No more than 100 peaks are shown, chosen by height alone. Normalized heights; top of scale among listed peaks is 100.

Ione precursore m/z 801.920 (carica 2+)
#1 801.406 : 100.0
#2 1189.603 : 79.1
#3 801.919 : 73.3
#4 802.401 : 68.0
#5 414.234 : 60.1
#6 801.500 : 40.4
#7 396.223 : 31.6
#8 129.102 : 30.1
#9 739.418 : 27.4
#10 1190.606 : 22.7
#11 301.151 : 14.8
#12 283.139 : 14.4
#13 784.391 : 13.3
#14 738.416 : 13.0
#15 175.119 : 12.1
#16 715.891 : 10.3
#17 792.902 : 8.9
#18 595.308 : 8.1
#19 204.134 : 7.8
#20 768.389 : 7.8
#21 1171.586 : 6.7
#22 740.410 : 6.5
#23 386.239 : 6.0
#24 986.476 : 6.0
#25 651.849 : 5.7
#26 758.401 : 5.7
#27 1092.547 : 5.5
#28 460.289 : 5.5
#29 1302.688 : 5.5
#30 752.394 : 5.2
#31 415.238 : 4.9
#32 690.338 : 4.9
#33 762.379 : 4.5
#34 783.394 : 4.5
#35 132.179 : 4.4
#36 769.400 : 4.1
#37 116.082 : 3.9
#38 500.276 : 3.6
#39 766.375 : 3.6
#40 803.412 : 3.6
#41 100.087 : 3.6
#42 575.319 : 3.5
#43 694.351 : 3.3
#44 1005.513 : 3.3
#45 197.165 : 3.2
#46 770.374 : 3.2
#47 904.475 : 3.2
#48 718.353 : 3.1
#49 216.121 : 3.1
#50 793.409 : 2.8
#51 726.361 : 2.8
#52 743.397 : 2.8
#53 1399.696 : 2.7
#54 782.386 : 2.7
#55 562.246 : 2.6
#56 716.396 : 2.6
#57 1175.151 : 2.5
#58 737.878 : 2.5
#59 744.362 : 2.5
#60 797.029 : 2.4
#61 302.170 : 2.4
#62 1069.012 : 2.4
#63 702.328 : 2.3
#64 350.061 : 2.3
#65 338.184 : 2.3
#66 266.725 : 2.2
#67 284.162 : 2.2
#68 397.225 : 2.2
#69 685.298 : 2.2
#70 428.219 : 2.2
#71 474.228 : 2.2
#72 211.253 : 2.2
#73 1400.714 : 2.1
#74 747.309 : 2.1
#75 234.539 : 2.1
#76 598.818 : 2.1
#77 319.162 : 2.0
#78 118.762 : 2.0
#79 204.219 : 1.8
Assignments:
y2: 204.134
y3: 319.162
y5: 562.246
y6: 690.338
y8: 904.475
y9: 1005.513
y10: 1092.547
y11: 1189.603
y11++: 595.308
y12: 1302.688
y12++: 651.849
y13++: 715.891
b3: 301.151
b4: 414.234
b13: 1399.696
y1-H2O: 129.102
y11-H2O: 1171.586
b3-H2O: 283.139
b4-H2O: 396.223
b8-NH3: 783.394
a4: 386.239
precursor-H2O++: 792.902
precursor++: 801.919
b4-H2O 13C: 397.225
b4 13C: 415.238
y13++ 13C: 716.396
precursor-H2O++ 13C: 793.409
y11 13C: 1190.606
Plausible peptides: {"GDKLPSTTLKDQDGK": "very high, 99%"}
Modifications: none | Intensity explained: 51% | Cleavages seen: 10 of 14 | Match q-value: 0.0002 | Observed mass: 1601.825 Da

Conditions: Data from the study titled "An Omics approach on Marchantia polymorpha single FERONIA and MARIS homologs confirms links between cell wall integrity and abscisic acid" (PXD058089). Organism of origin: Marchantia polymorpha. Peptides were produced with trypsin as the protease. Fragment spectra were generated by HCD and measured on Q Exactive Plus.